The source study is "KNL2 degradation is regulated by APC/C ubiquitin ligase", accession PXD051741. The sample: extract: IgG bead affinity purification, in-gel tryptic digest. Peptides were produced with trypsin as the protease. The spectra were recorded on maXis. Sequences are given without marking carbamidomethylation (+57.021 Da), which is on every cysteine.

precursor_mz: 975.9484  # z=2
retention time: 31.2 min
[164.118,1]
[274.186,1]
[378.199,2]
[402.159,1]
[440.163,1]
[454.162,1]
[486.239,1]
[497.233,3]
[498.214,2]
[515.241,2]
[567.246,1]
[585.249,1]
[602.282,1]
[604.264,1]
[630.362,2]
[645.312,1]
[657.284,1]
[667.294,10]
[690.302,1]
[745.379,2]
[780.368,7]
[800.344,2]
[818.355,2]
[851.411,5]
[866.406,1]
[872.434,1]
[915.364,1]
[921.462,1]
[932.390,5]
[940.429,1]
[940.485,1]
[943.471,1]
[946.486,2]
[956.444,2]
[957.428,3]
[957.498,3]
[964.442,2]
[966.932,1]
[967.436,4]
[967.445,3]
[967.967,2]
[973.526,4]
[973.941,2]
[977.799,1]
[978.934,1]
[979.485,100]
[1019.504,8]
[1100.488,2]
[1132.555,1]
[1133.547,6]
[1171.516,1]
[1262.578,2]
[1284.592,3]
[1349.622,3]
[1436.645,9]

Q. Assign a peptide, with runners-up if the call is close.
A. AENSLSSENPAALN(+0.98)SSGSSK
Est. probability: 95%
Runners-up: none found

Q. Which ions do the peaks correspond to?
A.
y(4)+	378.199
b(4)+	402.159
b(5)-H2O+	497.233
b(5)-NH3+	498.214
b(5)+	515.241
b(6)-NH3+	585.249
b(6)+	602.282
y(7)+	667.294
y(8)+	780.368
b(8)-H2O+	800.344
b(8)+	818.355
y(9)+	851.411
b(9)-NH3+	915.364
b(9)+	932.390
y(19)++	940.429
precursor-H2O++	966.932
precursor-NH3++	967.436
y(11)+	1019.504
b(11)+	1100.488
y(12)+	1133.547
b(12)+	1171.516
y(13)+	1262.578
b(13)+	1284.592
y(14)+	1349.622
y(15)+	1436.645

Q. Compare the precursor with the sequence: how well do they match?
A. +0.4 ppm, based on a calculated m/z of 975.9480.

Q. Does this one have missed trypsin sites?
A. Missed cleavages: none.